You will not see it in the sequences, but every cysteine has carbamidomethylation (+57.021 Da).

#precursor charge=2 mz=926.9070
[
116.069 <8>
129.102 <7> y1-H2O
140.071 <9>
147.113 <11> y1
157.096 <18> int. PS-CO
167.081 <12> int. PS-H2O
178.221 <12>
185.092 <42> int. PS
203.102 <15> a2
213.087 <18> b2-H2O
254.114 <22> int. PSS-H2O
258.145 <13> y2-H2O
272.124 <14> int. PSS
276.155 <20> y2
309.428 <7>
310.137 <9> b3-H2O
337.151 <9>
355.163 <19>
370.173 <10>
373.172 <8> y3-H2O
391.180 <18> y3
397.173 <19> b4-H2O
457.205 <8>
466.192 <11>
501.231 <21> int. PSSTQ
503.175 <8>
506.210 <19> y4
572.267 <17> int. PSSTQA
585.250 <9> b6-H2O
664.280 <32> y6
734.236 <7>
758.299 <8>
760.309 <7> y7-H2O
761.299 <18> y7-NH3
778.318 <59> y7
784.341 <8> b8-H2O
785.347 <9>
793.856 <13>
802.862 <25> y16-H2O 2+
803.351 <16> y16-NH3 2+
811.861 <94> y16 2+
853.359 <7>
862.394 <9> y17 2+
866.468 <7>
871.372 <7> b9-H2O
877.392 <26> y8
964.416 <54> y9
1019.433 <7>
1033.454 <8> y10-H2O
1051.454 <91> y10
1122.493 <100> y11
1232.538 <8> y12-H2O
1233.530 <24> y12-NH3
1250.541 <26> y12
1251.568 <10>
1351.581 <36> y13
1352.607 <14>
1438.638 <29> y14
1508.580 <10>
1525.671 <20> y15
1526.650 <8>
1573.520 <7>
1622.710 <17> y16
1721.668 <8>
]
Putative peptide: ETPSSTQASSVNGTDDEK - 0.99
Mods: none
Formula: C72H117N21O36
Monoisotopic mass: 1851.7970 Da
Error: +1.3 ppm
Observed mass: 1851.799 Da
Residues the ladder does not order: G13-T14

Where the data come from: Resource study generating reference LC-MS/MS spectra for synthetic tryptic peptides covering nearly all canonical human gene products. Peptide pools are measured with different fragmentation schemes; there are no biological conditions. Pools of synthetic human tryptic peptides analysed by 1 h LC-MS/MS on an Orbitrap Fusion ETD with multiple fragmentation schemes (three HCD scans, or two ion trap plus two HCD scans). Conditions of this sample: run type: standard. Note that fragmentation was by HCD. No biological sample was used; the peptides were synthesised.